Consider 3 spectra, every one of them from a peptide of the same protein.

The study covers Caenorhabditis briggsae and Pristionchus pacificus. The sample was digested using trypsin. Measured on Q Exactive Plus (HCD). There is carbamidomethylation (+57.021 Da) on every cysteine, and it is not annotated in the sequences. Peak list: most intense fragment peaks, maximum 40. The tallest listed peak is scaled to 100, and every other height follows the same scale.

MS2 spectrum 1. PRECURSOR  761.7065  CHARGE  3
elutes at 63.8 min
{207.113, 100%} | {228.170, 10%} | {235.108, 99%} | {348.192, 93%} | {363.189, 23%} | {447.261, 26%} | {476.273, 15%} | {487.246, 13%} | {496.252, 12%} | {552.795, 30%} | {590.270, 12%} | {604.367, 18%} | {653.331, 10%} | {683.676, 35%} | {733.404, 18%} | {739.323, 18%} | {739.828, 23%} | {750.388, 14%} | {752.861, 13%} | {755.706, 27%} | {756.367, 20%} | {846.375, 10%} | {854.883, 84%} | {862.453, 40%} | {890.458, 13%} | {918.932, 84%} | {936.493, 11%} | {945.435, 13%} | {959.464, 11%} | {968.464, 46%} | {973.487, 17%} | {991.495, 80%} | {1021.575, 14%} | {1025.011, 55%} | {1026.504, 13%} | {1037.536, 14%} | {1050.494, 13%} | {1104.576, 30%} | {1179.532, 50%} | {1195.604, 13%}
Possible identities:
  SFLVKGEECEIEEEKLSEK (almost certain)
Fragment assignments: {"207.113": "a2+", "235.108": "b2+", "348.192": "b3+", "918.932": "y15++", "854.883": "y14++", "991.495": "y8+", "1025.011": "y17++", "1179.532": "b10+", "968.464": "y16++", "862.453": "y7+", "683.676": "y17+++", "1104.576": "y9+", "552.795": "y9++", "755.706": "precursor-H2O+++", "447.261": "b4+", "363.189": "y3+", "733.404": "y6+", "604.367": "y5+", "973.487": "y8-H2O+", "476.273": "y4+", "890.458": "b8+", "487.246": "y8-H2O++", "1050.494": "b9+", "496.252": "y8++", "590.270": "b10++", "959.464": "y16-H2O++", "228.170": "internal-VK", "846.375": "y14-NH3++"}

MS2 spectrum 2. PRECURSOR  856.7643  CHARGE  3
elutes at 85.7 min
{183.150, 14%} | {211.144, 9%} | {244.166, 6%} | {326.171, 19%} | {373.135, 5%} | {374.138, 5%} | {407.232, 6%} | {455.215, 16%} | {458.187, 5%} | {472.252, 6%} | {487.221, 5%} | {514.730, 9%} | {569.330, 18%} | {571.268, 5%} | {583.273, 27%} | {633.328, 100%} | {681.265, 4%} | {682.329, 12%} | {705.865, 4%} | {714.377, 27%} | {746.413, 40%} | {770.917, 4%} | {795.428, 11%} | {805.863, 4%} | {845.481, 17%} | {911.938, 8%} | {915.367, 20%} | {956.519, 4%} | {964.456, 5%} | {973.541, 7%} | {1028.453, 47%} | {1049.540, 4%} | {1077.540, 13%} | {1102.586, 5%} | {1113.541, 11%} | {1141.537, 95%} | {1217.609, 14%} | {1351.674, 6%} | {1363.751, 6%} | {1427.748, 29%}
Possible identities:
  FRDM(+15.99)DYALLPIDEQVIPEM(+15.99)IK (almost certain)
Fragment assignments: {"633.328": "y5+", "1141.537": "b9+", "1028.453": "b8+", "746.413": "y6+", "1427.748": "y12+", "583.273": "internal-PIDEQ", "714.377": "y12++", "915.367": "b7+", "326.171": "internal-PID", "569.330": "y5-CH4SO+", "845.481": "y7+", "455.215": "internal-PIDE", "183.150": "internal-LP-CO", "1217.609": "y10+", "1077.540": "b9-CH4SO+", "1113.541": "a9+", "514.730": "b8++", "211.144": "internal-LP", "911.938": "b15++", "973.541": "y8+", "1351.674": "b11+", "1363.751": "y12-CH4SO+", "407.232": "y3+", "374.138": "internal-PEM(+15.99)", "487.221": "internal-IPEM(+15.99)", "373.135": "internal-DEQ", "1102.586": "y9+", "964.456": "b8-CH4SO+", "571.268": "b9++", "458.187": "b7++", "770.917": "y13++", "681.265": "b5+", "956.519": "y8-NH3+", "705.865": "y12-NH3++"}

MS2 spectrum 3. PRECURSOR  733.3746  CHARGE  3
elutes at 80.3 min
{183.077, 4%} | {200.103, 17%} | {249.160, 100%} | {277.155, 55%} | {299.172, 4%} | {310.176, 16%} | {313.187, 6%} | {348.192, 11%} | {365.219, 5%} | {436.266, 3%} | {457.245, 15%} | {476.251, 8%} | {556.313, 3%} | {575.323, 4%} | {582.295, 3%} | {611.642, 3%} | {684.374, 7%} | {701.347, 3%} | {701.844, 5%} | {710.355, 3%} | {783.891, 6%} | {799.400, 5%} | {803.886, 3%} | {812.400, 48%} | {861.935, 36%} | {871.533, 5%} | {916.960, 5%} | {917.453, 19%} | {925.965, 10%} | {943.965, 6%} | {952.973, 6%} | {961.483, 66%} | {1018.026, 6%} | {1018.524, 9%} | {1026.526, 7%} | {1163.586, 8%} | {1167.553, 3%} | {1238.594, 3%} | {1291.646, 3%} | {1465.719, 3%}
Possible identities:
  YLAQVGFQQHNIDQVFYK (almost certain)
Fragment assignments: {"249.160": "a2+", "961.483": "y16++", "277.155": "b2+", "812.400": "y13++", "861.935": "y14++", "917.453": "y15-NH3++", "200.103": "internal-AQ", "310.176": "y2+", "457.245": "y3+", "348.192": "b3+", "925.965": "y15++", "1018.524": "y17++ iso1", "476.251": "b4+", "1163.586": "y9+", "1026.526": "y8+", "684.374": "y5+", "952.973": "y16-NH3++", "1018.026": "y17++", "783.891": "y12++", "313.187": "internal-LAQ", "799.400": "y6+", "701.844": "y11-NH3++", "916.960": "y15-H2O++", "575.323": "b5+", "299.172": "internal-AQV", "710.355": "y11++", "803.886": "y13-NH3++", "1291.646": "y10+", "556.313": "y4+", "701.347": "y11-H2O++", "582.295": "y9++"}

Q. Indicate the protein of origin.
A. Uncharacterized protein (WBGene00111438, A0A454XUG5, Pristionchus pacificus).